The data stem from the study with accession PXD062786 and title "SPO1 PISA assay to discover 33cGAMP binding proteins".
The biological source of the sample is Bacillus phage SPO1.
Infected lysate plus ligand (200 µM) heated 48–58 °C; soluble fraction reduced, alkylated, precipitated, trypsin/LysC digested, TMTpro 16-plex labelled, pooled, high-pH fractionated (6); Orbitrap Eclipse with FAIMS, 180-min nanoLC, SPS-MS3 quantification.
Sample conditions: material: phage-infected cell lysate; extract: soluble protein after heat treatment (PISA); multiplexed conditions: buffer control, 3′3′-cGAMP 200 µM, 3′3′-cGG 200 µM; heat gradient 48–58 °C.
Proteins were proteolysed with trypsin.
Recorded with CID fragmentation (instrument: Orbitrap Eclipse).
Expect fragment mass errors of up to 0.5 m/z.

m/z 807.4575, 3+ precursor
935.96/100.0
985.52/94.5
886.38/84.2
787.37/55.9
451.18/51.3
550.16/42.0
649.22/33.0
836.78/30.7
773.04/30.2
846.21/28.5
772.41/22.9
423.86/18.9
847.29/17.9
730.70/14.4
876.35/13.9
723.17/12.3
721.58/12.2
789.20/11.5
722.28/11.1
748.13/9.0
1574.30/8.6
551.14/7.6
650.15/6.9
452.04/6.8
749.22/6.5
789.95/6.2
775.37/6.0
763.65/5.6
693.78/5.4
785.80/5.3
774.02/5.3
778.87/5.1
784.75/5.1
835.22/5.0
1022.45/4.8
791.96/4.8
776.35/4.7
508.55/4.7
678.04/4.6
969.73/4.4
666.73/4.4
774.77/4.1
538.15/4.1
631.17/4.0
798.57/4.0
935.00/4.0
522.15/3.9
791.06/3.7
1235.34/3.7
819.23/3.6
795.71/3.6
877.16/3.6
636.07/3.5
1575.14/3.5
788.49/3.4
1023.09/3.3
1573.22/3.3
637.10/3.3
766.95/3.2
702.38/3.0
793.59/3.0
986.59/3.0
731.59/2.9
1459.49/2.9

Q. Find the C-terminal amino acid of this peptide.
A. Lysine, written K.

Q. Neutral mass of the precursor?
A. Subtract 1.00728 from the m/z and multiply the result by 3: 2419.351 Da.

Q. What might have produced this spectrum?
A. [TMTpro]-QGEGQTESNPLVGAVVVK[TMTpro]
Confidence in the match: 0.99

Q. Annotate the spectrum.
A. 451.18 is y1 | 550.16 is y2 | 649.22 is y3 | 819.23 is y5 | 876.35 is y6 | 693.78 is y11^2+ | 1235.34 is b9 | 666.73 is b10^2+ | 723.17 is b11^2+ | 773.04 is b12^2+ | 836.78 is b14^2+ | 886.38 is b15^2+ | 935.96 is b16^2+ | 985.52 is b17^2+ | 763.65 is b12-H2O^2+ | 452.04 is y1 M+1 | 551.14 is y2 M+1 | 877.16 is y6 M+1

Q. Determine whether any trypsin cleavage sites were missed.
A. It has none.

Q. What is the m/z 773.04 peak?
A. The ion b12^2+ accounts for m/z 773.04: the first 12 residues (QGEGQTESNPLV), charge 2+.

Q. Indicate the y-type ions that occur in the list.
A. y1, y2, y3, y5, y6 and y11.